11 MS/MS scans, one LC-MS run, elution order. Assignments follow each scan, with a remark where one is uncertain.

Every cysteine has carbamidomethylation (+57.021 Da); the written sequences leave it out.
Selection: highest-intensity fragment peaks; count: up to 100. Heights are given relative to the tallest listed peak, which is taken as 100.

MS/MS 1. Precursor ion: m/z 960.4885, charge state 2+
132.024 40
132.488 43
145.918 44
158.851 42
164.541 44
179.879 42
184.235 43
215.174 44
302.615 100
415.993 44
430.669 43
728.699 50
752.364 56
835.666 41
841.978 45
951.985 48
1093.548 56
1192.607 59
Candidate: KYQGHNVDIITFNQSR
Probability: 60%
Ions assigned: y6 752.364, y9 1093.548, parent-NH3²⁺ 951.985

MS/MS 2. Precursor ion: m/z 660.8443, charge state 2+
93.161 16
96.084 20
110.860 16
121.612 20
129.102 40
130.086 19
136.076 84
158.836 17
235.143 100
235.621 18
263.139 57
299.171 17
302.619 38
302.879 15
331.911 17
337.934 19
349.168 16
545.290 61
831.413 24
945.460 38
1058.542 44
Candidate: YVINASQPVSDK
Probability: 90%
Chemical formula: C58H93N15O20 | Error: +1.5 ppm | Bond coverage: 5 of 11 | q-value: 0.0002 | From protein: Ribosomal protein L22e (ASPBRDRAFT_117328, A0A1L9UWA8) | Residues: 13-24
Ions assigned: y3 349.168, y5 545.290, y8 831.413, y9 945.460, y10 1058.542, b2 263.139, y1-H2O 129.102, y1-NH3 130.086, a2 235.143, int INA 299.171, immonium Y 136.076

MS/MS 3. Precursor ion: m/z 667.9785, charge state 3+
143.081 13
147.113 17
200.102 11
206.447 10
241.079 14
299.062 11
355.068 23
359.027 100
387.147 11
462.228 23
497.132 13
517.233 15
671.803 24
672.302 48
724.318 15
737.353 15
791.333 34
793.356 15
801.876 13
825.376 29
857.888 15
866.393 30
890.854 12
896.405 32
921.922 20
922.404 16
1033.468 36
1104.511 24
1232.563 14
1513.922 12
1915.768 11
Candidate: AAQEEIQQAHATFDESAR
Probability: 99%
Chemical formula: C83H128N26O32 | Error: -2.6 ppm | Bond coverage: 11 of 17 | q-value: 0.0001 | From protein: MICOS complex subunit MIC60 (ASPBRDRAFT_75860, A0A1L9UHW4) | Residues: 330-347
Ions assigned: y4 462.228, y6 724.318, y7 825.376, y8 896.405, y9 1033.468, y9²⁺ 517.233, y10 1104.511, y11 1232.563, y13²⁺ 737.353, y14²⁺ 801.876, y15²⁺ 866.393, b2 143.081, y12-H2O²⁺ 671.803, y12-NH3²⁺ 672.302, y14-NH3²⁺ 793.356, y15-NH3²⁺ 857.888, y16-NH3²⁺ 921.922, int AQ 200.102, int QEE 387.147

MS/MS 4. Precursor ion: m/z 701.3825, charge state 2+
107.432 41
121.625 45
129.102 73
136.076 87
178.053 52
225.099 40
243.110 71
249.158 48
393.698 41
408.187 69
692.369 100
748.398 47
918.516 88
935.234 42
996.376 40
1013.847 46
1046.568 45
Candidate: QNLQAVVQICTK
Probability: 90%
Chemical formula: C59H104N18O19S | Error: +4.2 ppm | Bond coverage: 5 of 11 | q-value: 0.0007 | From protein: Clathrin heavy chain (ASPBRDRAFT_75887, A0A1L9UI58) | Residues: 681-692
Ions assigned: y3 408.187, y6 748.398, y8 918.516, y9 1046.568, b2 243.110, y1-H2O 129.102, b2-H2O 225.099, parent-H2O²⁺ 692.369

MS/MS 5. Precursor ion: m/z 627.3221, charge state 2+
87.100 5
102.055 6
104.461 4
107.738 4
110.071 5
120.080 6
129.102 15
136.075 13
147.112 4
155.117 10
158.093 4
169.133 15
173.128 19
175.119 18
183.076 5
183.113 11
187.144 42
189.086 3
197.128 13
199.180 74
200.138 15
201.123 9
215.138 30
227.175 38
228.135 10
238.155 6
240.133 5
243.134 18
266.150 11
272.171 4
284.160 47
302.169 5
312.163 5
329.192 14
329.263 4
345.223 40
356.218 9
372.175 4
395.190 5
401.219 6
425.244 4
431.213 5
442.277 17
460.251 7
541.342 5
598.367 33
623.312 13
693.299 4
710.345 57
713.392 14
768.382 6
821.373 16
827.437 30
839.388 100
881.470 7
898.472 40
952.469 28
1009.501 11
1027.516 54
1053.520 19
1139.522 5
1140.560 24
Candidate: LSTIESYDGLR
Probability: 99%
Chemical formula: C54H88N14O20 | Error: -0.2 ppm | Bond coverage: 9 of 10 | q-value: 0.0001 | From protein: Uncharacterized protein (ASPBRDRAFT_201675, A0A1L9U1N3) | Residues: 519-529
Ions assigned: y1 175.119, y3 345.223, y4 460.251, y5 623.312, y5²⁺ 312.163, y6 710.345, y7 839.388, y8 952.469, y9 1053.520, y10 1140.560, b2 201.123, b3 302.169, y1-NH3 158.093, y7-H2O 821.373, b2-H2O 183.113, b3-H2O 284.160, a2 173.128, int TI-CO 187.144, int ST 189.086, int TI-H2O 197.128, int TI 215.138, int IE 243.134, int STIE 431.213, immonium E 102.055, immonium Y 136.075

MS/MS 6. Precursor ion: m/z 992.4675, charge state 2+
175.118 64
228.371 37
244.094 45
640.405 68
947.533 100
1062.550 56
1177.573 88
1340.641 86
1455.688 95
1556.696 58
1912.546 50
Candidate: LANETDYDDGSYGPVLVR
Probability: 90%
Chemical formula: C86H130N22O32 | Error: -0.9 ppm | Bond coverage: 8 of 17 | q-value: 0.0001 | From protein: Peroxidase (ASPBRDRAFT_179180, A0A1L9UHG4) | Residues: 106-123
Ions assigned: y1 175.118, y6 640.405, y9 947.533, y10 1062.550, y11 1177.573, y12 1340.641, y13 1455.688, y14 1556.696

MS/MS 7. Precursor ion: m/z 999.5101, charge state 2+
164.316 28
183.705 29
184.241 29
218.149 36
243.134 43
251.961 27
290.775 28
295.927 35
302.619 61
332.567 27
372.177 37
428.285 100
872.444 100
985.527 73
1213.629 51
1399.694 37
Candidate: EIEVQDAEVLGNDGTPLAK
Probability: 90%
Chemical formula: C85H140N22O33 | Error: +5.2 ppm | Bond coverage: 8 of 18 | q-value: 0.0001 | From protein: Aminopeptidase (ASPBRDRAFT_45582, A0A1L9UCC8) | Residues: 151-169
Ions assigned: y2 218.149, y4 428.285, y9 872.444, y10 985.527, y12 1213.629, y14 1399.694, b2 243.134, b3 372.177

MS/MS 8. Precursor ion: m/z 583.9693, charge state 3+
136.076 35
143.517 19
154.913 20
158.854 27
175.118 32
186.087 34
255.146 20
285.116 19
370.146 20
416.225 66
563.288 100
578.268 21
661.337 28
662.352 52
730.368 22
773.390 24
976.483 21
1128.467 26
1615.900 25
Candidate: QQYQLLGQEVFGSPR
Probability: 90%
Chemical formula: C78H120N22O24 | Error: +0.8 ppm | Bond coverage: 6 of 14 | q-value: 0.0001 | From protein: PNPLA domain-containing protein (ASPBRDRAFT_675270, A0A1L9UKX2) | Residues: 119-133
Ions assigned: y1 175.118, y4 416.225, y5 563.288, y6 662.352, y9 976.483, b5 661.337, y2-NH3 255.146, y7-H2O 773.390, int GQ 186.087, immonium Y 136.076

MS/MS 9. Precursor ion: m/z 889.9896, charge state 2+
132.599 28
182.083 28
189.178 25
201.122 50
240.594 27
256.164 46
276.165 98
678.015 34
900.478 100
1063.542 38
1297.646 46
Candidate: LAALIAYYPTTIPDTR
Probability: 90%
Chemical formula: C83H131N19O24 | Error: +1.8 ppm | Bond coverage: 5 of 15 | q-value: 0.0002 | From protein: Dienelactone hydrolase (ASPBRDRAFT_70467, A0A1L9UYX7) | Residues: 104-119
Ions assigned: y2 276.165, y8 900.478, y9 1063.542, y11 1297.646, b3 256.164

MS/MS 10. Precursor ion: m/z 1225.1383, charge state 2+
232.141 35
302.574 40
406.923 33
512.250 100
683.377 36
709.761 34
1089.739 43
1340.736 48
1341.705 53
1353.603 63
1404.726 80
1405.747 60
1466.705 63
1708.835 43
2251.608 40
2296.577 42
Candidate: ELKGTVLEILGTAFSVGCQVDGR
Probability: 60%
Ions assigned: y2 232.141, y13 1353.603, y14 1466.705, y16 1708.835

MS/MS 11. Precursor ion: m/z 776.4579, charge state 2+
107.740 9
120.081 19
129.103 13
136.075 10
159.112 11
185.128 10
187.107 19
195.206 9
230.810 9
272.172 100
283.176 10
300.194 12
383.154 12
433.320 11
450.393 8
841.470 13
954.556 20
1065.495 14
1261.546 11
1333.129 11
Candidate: SVLAQVLIEIVDPR
Probability: 90%
Chemical formula: C70H122N18O21 | Error: -1.3 ppm | Bond coverage: 5 of 13 | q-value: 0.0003 | From protein: Nuclear pore complex protein (ASPBRDRAFT_149704, A0A1L9UQ88) | Residues: 660-673
Ions assigned: y2 272.172, y7 841.470, y8 954.556, b2 187.107, b3 300.194, a2 159.112, int LA 185.128

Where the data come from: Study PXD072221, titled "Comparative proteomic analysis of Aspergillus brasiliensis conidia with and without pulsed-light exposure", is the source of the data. Material from Aspergillus brasiliensis CBS 101740 was analysed. Conditions of this sample: strain: CBS 101740; material: conidia; treatment: pulsed light; dose: 1.24 J/cm2. Digested with trypsin. Instrument for these spectra: Q Exactive HF.